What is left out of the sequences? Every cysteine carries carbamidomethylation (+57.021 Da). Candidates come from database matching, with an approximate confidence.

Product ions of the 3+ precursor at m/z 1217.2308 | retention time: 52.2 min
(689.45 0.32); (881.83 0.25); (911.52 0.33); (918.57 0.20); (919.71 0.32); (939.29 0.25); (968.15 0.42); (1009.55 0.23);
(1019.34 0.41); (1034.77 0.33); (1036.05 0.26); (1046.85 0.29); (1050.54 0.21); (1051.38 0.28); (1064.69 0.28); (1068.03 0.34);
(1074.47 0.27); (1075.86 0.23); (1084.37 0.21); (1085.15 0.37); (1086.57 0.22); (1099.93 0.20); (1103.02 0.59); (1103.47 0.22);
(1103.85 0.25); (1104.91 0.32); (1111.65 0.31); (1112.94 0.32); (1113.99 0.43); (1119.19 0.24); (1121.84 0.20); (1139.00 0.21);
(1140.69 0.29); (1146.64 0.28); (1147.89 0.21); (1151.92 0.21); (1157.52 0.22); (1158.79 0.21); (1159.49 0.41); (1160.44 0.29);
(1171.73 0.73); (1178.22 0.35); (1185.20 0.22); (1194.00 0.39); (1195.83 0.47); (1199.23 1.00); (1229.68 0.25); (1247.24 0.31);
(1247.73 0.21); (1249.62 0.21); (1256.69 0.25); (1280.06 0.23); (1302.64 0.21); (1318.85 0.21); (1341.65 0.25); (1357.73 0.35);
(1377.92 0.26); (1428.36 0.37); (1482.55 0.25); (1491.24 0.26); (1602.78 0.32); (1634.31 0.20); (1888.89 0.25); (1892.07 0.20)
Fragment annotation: nothing assigned
Proposed peptide: no confident match

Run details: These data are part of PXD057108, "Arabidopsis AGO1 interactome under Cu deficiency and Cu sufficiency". The origin of the sample is Arabidopsis thaliana. The protease used was trypsin. Instrument: Orbitrap Fusion; fragmentation: CID. Fragments were measured at unit resolution, so match them within 0.5 m/z.